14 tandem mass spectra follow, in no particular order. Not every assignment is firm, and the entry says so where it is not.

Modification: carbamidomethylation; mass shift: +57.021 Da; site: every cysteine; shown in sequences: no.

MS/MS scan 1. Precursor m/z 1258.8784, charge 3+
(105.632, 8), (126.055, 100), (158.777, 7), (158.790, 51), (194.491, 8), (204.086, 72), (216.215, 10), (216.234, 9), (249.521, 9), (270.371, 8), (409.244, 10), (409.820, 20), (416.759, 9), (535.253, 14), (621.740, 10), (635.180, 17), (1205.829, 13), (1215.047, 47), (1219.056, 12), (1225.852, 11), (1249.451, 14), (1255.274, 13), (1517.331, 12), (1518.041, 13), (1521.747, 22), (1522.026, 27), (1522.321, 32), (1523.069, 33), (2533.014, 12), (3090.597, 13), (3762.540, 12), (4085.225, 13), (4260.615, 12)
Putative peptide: YRHLGSEDDETNDEESSTEIPQFSSCSHRFSK, probability 0.60; anything else, probability 0.40
Observed mass: 3773.613 Da
Peak annotations:
m/z 2533.01: b(22)

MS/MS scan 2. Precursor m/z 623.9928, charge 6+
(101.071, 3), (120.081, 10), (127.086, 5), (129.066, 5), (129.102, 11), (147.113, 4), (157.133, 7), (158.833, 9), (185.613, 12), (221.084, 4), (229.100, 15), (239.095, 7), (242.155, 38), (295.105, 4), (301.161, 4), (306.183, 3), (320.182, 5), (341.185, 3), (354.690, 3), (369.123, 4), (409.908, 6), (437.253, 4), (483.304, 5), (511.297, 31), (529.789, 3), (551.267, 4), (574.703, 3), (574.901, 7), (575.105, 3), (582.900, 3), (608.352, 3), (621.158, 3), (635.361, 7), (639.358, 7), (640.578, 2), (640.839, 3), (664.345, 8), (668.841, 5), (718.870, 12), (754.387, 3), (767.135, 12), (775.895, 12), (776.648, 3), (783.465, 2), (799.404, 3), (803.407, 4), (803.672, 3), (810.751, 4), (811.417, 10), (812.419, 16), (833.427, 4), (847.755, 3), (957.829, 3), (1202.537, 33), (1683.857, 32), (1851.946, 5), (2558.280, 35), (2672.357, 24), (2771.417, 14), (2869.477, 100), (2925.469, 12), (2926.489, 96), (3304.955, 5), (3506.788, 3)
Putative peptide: SRGPIQSSGPTIQDYLNRPRPTWEEVKEQLEK, probability 0.90
Precursor error: +0.2 ppm
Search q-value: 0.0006
Observed mass: 3737.913 Da
Peak annotations:
m/z 147.11: y(1)
m/z 437.25: y(7)++
m/z 810.75: y(19)+++
m/z 2558.28: y(20)
m/z 2869.48: y(23)
m/z 2926.49: y(24)
m/z 301.16: b(3)
m/z 511.30: b(5)
m/z 639.36: b(6)
m/z 320.18: b(6)++
m/z 129.10: y(1)-H2O
m/z 354.69: b(7)-H2O++
m/z 483.30: a(5)
m/z 621.16: precursor-NH3^6
m/z 101.07: imm. Q

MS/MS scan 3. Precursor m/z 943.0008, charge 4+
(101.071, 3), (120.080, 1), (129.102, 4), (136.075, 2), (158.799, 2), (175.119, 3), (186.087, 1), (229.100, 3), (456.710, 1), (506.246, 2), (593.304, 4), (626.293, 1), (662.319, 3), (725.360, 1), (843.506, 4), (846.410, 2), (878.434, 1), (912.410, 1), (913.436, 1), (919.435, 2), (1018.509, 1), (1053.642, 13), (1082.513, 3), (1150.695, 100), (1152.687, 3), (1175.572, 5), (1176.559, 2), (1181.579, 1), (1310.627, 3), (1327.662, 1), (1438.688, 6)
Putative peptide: QGTPNTGQQVAVPDLAHQPSPPVNGQPPLGSLQALVR, probability 0.60; anything else, probability 0.40
Observed mass: 3767.974 Da
Peak annotations:
m/z 175.12: y(1)
m/z 843.51: y(8)
m/z 1053.64: y(10)
m/z 1150.70: y(11)
m/z 186.09: b(2)
m/z 912.41: b(9)
m/z 1082.51: b(11)
m/z 1181.58: b(12)
m/z 913.44: b(18)-NH3++
m/z 101.07: a(1)
m/z 593.30: PPVNGQ internal
m/z 626.29: PNTGQQ internal

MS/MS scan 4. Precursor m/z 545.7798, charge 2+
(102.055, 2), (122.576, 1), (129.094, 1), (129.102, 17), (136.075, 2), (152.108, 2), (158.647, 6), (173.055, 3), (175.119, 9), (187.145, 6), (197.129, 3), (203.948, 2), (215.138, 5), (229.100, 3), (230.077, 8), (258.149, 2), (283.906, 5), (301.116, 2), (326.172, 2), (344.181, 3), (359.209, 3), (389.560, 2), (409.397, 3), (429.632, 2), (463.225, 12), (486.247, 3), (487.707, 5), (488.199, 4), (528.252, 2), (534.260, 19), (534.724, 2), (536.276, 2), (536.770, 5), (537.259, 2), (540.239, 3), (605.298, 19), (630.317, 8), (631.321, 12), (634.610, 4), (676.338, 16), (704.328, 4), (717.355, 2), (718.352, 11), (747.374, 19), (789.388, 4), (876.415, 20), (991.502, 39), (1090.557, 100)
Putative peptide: LTEAAAAGSGSR, probability 0.99
Precursor error: +3.3 ppm
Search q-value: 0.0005
Observed mass: 1089.545 Da
Peak annotations:
m/z 175.12: y(1)
m/z 463.23: y(5)
m/z 534.26: y(6)
m/z 605.30: y(7)
m/z 676.34: y(8)
m/z 747.37: y(9)
m/z 876.42: y(10)
m/z 215.14: b(2)
m/z 344.18: b(3)
m/z 197.13: b(2)-H2O
m/z 326.17: b(3)-H2O
m/z 187.15: a(2)
m/z 536.77: precursor-H2O++
m/z 537.26: precursor-NH3++
m/z 102.06: imm. E

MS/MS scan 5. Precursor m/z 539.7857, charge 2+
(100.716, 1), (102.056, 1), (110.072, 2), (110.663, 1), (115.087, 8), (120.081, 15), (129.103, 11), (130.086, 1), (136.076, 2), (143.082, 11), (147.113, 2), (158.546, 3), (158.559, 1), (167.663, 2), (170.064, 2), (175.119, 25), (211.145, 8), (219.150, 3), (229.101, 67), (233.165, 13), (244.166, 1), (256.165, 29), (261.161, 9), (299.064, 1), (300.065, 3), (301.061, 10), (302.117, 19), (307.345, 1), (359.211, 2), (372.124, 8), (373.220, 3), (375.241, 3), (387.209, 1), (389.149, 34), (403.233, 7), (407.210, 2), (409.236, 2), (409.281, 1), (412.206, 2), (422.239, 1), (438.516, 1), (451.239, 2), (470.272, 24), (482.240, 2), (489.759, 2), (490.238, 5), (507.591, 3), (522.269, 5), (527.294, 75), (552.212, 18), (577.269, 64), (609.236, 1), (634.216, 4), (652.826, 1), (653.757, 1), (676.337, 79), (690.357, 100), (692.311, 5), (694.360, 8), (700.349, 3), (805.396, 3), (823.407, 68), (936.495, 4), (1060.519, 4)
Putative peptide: AALFVSNNSR, probability 0.99
Precursor error: +0.1 ppm
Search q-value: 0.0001
Observed mass: 1077.557 Da
Peak annotations:
m/z 175.12: y(1)
m/z 490.24: y(4)
m/z 577.27: y(5)
m/z 676.34: y(6)
m/z 823.41: y(7)
m/z 412.21: y(7)++
m/z 936.50: y(8)
m/z 143.08: b(2)
m/z 256.17: b(3)
m/z 403.23: b(4)
m/z 805.40: y(7)-H2O
m/z 115.09: a(2)
m/z 375.24: a(4)
m/z 120.08: imm. F

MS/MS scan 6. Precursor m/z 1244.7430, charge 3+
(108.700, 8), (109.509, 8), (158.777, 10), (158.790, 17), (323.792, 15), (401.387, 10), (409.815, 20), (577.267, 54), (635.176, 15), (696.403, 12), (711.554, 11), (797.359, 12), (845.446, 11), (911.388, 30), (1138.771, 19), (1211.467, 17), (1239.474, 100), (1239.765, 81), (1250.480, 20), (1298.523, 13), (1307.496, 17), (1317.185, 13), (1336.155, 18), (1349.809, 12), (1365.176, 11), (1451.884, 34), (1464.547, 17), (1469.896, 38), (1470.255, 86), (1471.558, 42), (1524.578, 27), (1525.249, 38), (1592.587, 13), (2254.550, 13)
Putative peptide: LILPELGPVFKQQEPIQILLIFLQKMDLLLTK, probability 0.60; anything else, probability 0.40
Observed mass: 3731.207 Da
Peak annotations:
m/z 1349.81: y(11)

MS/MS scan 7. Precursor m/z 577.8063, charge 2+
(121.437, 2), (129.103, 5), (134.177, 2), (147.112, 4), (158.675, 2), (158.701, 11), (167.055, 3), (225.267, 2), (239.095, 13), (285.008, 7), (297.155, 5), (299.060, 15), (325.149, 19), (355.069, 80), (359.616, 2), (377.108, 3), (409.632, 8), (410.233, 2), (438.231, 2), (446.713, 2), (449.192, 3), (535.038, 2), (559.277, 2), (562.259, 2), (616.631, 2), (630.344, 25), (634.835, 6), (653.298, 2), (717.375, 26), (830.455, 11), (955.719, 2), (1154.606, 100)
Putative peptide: [-17.0265]-QNVLSPEKEK, probability 0.90
Precursor error: +0.1 ppm
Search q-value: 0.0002
Observed mass: 1153.598 Da
Peak annotations:
m/z 147.11: y(1)
m/z 630.34: y(5)
m/z 717.38: y(6)
m/z 830.46: y(7)
m/z 325.15: b(3)
m/z 438.23: b(4)
m/z 129.10: y(1)-H2O
m/z 297.16: a(3)
m/z 1154.61: precursor

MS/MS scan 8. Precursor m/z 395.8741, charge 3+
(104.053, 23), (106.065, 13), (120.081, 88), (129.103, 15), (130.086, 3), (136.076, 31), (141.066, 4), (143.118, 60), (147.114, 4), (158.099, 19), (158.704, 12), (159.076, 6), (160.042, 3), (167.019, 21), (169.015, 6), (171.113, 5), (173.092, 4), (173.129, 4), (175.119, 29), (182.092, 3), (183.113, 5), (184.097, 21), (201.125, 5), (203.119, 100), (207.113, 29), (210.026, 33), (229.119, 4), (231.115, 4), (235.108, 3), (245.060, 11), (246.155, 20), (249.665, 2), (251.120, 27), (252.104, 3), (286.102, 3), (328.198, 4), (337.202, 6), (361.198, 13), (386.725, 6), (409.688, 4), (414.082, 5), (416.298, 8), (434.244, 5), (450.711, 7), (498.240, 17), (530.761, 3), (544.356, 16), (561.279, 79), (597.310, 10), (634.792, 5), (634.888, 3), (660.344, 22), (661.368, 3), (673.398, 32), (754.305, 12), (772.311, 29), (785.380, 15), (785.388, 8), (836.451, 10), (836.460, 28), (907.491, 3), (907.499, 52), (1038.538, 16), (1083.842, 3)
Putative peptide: FMAYEQIKR, probability 0.99
Precursor error: -0.6 ppm
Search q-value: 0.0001
Observed mass: 1184.600 Da
Peak annotations:
m/z 175.12: y(1)
m/z 416.30: y(3)
m/z 544.36: y(4)
m/z 673.40: y(5)
m/z 337.20: y(5)++
m/z 836.46: y(6)
m/z 907.50: y(7)
m/z 1038.54: y(8)
m/z 328.20: y(5)-H2O++
m/z 251.12: a(2)
m/z 104.05: imm. M
m/z 120.08: imm. F
m/z 136.08: imm. Y

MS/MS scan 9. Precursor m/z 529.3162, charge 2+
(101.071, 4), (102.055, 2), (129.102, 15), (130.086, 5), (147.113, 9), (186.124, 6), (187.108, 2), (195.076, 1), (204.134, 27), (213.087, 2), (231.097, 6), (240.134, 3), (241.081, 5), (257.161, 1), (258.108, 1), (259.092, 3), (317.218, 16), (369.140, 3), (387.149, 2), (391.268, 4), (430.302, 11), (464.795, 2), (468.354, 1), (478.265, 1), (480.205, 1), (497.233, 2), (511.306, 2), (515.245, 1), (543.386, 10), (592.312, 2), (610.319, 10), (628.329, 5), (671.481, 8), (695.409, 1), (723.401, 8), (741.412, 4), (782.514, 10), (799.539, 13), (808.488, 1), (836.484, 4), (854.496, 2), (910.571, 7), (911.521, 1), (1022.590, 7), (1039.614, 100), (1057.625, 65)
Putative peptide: EEQKIILGK, probability 0.99
Precursor error: -0.1 ppm
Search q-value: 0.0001
Observed mass: 1056.618 Da
Peak annotations:
m/z 147.11: y(1)
m/z 204.13: y(2)
m/z 317.22: y(3)
m/z 430.30: y(4)
m/z 543.39: y(5)
m/z 671.48: y(6)
m/z 799.54: y(7)
m/z 464.80: y(8)++
m/z 259.09: b(2)
m/z 387.15: b(3)
m/z 515.25: b(4)
m/z 628.33: b(5)
m/z 741.41: b(6)
m/z 854.50: b(7)
m/z 911.52: b(8)
m/z 129.10: y(1)-H2O
m/z 130.09: y(1)-NH3
m/z 186.12: y(2)-H2O
m/z 187.11: y(2)-NH3
m/z 782.51: y(7)-NH3
m/z 910.57: y(8)-H2O
m/z 241.08: b(2)-H2O
m/z 369.14: b(3)-H2O
m/z 497.23: b(4)-H2O
m/z 610.32: b(5)-H2O
m/z 723.40: b(6)-H2O
m/z 836.48: b(7)-H2O
m/z 102.06: a(1)
m/z 231.10: a(2)
m/z 1057.63: precursor
m/z 257.16: QK internal
m/z 258.11: EQ internal
m/z 468.35: KIIL internal
m/z 101.07: imm. Q

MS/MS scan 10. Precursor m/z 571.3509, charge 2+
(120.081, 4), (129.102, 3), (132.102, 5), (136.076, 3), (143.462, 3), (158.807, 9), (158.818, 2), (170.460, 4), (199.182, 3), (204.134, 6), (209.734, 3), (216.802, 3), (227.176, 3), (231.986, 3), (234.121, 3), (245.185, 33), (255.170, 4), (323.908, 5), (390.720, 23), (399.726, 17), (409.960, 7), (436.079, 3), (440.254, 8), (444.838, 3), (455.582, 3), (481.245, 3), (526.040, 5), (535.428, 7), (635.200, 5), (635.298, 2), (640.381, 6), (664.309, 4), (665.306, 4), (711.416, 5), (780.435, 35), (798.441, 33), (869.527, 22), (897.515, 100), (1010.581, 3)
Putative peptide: STRVPVASVLI, probability 0.99
Precursor error: +0.5 ppm
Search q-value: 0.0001
Observed mass: 1140.687 Da
Peak annotations:
m/z 132.10: y(1)
m/z 245.19: y(2)
m/z 640.38: b(6)
m/z 711.42: b(7)
m/z 798.44: b(8)
m/z 399.73: b(8)++
m/z 897.52: b(9)
m/z 1010.58: b(10)
m/z 227.18: y(2)-H2O
m/z 780.44: b(8)-H2O
m/z 390.72: b(8)-H2O++
m/z 440.25: b(9)-H2O++

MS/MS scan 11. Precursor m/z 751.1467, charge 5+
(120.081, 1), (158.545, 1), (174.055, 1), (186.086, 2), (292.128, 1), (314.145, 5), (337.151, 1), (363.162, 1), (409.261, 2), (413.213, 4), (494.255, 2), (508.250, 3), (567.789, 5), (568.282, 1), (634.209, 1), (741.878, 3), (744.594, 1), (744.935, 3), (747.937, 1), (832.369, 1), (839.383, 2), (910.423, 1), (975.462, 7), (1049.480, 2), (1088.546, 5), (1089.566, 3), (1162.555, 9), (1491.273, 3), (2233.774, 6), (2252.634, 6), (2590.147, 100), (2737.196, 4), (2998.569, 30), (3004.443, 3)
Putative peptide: KEKEEEELFPESERPEMLSEQEHM[+15.9949]SISGSSAR, probability 0.35; KEKEEEELFPESERPEM[+15.9949]LSEQEHMSISGSSAR, probability 0.25; anything else, probability 0.40
The doubt is over which residue is modified.
Observed mass: 3750.697 Da
Peak annotations (first sequence):
m/z 2590.15: y(23)
m/z 2737.20: y(24)
m/z 508.25: b(8)++
m/z 1162.56: b(9)
m/z 120.08: imm. F

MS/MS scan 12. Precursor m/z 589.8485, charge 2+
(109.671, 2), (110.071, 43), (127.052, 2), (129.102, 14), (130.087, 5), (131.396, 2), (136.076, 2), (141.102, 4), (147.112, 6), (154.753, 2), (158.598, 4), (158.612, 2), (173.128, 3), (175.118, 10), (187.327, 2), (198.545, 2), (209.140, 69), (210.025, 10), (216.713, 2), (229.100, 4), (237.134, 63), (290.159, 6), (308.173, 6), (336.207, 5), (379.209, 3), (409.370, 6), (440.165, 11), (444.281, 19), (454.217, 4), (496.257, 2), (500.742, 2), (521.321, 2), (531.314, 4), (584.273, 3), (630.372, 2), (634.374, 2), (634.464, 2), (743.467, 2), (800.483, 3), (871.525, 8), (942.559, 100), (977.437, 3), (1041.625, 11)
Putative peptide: HVELNLKTPK, probability 0.85; anything else, probability 0.15
Precursor error: +0.5 ppm
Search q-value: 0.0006
Observed mass: 1177.682 Da
Peak annotations:
m/z 147.11: y(1)
m/z 942.56: y(8)
m/z 1041.63: y(9)
m/z 521.32: y(9)++
m/z 237.13: b(2)
m/z 129.10: y(1)-H2O
m/z 130.09: y(1)-NH3
m/z 209.14: a(2)
m/z 110.07: imm. H

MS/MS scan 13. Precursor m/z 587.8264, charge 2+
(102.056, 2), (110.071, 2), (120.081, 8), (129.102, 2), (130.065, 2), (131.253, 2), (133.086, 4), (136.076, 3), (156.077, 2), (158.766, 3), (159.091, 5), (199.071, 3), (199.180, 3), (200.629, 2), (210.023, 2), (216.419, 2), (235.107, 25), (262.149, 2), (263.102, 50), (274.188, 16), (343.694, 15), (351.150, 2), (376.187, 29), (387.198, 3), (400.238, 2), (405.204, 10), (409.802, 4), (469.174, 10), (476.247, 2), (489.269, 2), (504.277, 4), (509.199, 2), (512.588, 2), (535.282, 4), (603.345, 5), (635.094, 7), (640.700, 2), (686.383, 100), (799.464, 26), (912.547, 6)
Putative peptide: DFILPISDVR, probability 0.99
Precursor error: -1.0 ppm
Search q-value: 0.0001
Observed mass: 1173.638 Da
Peak annotations:
m/z 274.19: y(2)
m/z 476.25: y(4)
m/z 686.38: y(6)
m/z 343.69: y(6)++
m/z 799.46: y(7)
m/z 400.24: y(7)++
m/z 912.55: y(8)
m/z 263.10: b(2)
m/z 376.19: b(3)
m/z 489.27: b(4)
m/z 235.11: a(2)
m/z 120.08: imm. F

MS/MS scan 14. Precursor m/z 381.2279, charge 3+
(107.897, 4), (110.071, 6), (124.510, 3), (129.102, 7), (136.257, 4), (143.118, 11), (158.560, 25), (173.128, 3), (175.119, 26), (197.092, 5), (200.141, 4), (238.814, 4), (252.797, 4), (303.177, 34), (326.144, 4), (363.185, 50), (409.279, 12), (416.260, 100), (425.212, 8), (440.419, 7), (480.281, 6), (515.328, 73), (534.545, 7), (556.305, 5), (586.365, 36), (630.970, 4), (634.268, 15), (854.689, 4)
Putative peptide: VNAGTLAVLQR, probability 0.99
Precursor error: +0.3 ppm
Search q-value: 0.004
Observed mass: 1140.662 Da
Peak annotations:
m/z 175.12: y(1)
m/z 303.18: y(2)
m/z 416.26: y(3)
m/z 515.33: y(4)
m/z 586.37: y(5)
m/z 556.31: b(6)
m/z 197.09: b(2)-NH3
m/z 425.21: b(5)-H2O

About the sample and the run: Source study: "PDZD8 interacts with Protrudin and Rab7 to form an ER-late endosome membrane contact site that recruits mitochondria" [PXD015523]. The sample was prepared from Homo sapiens. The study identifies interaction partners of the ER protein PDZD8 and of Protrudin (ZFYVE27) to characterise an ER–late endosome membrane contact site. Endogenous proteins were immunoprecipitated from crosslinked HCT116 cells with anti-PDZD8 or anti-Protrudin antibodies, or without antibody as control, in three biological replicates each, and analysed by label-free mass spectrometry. Protease used: trypsin. Analysis was carried out on Q Exactive Plus. Peaks come from MaxQuant's processed lists, in which most multiply charged fragments are given as 1+.